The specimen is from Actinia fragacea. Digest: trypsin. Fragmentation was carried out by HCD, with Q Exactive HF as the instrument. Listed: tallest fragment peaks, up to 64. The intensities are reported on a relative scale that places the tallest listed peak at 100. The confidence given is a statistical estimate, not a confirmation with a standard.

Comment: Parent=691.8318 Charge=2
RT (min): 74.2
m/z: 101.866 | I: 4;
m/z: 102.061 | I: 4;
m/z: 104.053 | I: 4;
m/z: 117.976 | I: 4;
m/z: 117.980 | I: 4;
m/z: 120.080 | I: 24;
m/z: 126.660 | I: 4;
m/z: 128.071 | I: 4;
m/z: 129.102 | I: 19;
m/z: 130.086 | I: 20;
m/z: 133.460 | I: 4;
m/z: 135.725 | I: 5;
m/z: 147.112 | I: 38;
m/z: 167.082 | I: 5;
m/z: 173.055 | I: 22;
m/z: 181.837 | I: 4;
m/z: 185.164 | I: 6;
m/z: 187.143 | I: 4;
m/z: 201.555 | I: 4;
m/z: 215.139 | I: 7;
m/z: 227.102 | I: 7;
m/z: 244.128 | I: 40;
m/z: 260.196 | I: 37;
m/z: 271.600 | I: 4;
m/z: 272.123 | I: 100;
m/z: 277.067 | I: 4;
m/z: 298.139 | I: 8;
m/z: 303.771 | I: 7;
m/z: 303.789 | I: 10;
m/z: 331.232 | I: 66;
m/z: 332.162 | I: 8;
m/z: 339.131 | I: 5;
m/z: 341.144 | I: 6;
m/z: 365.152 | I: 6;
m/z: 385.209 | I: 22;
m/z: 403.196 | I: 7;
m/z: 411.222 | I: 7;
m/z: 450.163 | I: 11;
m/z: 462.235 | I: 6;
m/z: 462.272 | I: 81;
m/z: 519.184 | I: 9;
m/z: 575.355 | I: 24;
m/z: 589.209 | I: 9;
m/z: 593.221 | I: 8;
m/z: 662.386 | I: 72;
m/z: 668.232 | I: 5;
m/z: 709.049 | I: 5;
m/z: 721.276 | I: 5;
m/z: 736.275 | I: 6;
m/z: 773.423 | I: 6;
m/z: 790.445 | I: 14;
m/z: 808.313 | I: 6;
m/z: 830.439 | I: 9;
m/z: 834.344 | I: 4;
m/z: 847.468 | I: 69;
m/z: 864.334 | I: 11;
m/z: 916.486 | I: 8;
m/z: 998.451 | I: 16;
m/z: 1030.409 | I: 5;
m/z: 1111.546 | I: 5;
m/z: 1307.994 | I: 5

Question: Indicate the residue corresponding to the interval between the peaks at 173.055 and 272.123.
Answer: The two peaks differ by 99.068; this matches valine (V), residue mass 99.068.

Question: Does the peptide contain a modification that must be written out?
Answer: Reportable modification: yes; trioxidation on C5.

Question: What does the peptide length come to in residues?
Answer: It has 13 residues.

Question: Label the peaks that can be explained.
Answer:
104.053	immonium M
129.102	y1-H2O
130.086	y1-NH3
147.112	y1
173.055	b2
244.128	a3
260.196	y2
272.123	b3
331.232	y3
332.162	int SLM
385.209	b4
450.163	int LC[Trioxidation]GQ
462.272	y4
575.355	y5
593.221	b6
662.386	y6
721.276	b7
773.423	y7-NH3
790.445	y7
808.313	b8
830.439	y8-NH3
847.468	y8
998.451	y9
1111.546	y10

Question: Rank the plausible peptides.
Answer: DGVLC[Trioxidation]GQSLMALK (fairly confident, 90%)

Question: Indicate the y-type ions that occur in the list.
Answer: y1, y2, y3, y4, y5, y6, y7, y8, y9 and y10.

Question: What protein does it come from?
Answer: GFP-like non-fluorescent chromoprotein FP595 (LOC116302120, A0A6P8ILA5, Actinia tenebrosa), residues 151 to 163; the same sequence is also encoded elsewhere (other genes: 5).